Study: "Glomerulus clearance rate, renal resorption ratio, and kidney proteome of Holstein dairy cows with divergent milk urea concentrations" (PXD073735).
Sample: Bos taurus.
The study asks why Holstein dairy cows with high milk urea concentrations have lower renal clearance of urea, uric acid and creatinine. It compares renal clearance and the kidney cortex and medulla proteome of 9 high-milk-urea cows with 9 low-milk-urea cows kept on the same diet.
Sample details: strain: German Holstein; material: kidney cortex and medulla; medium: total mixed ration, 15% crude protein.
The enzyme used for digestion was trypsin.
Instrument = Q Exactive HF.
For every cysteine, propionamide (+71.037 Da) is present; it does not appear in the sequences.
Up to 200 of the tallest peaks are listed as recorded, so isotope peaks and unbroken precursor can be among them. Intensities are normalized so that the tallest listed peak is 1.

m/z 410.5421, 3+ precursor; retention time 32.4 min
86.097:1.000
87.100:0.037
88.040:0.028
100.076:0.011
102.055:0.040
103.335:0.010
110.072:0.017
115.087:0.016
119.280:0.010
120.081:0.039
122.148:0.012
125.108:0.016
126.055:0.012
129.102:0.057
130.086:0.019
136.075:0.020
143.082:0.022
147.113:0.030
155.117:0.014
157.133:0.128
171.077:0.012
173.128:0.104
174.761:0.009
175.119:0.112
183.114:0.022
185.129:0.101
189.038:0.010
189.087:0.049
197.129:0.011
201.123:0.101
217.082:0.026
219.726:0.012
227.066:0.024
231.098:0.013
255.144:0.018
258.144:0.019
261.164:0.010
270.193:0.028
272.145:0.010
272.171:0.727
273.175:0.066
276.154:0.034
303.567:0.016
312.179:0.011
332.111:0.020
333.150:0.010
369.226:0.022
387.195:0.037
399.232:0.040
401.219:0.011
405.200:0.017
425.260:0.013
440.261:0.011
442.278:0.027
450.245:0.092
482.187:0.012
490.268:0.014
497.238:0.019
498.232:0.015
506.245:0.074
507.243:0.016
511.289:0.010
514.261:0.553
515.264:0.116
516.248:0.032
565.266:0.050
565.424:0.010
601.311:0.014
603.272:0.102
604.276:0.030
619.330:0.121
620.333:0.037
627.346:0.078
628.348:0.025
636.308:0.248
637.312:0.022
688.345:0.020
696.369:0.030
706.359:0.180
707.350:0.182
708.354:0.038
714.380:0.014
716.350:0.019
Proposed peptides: {"RLEDISEDPR": "firm"}
Formula: C50H84N16O20; Precursor error: -0.3 ppm; Share of listed intensity explained: 64%; Cleavages seen: 8 of 9; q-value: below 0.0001; Protein match: Sodium/glucose cotransporter 2 (SLC5A2, Q6XUI1); Residues: 640-649; Species: Bos taurus; Neutral mass: 1228.604 Da
Annotation:
175.119	y1
272.171	y2
387.195	y3
516.248	y4
603.272	y5
716.350	y6
270.193	b2
399.232	b3
514.261	b4
627.346	b5
714.380	b6
255.144	y2-NH3
498.232	y4-H2O
497.238	b4-NH3
696.369	b6-H2O
173.128	int. IS-CO
183.114	int. IS-H2O
189.087	int. SE-CO
201.123	int. IS
217.082	int. SE
332.111	int. SED
86.097	immonium L/I
88.040	immonium D
102.055	immonium E
87.100	immonium L/I 13C
273.175	y2 13C
515.264	b4 13C
604.276	y5 13C
628.348	b5 13C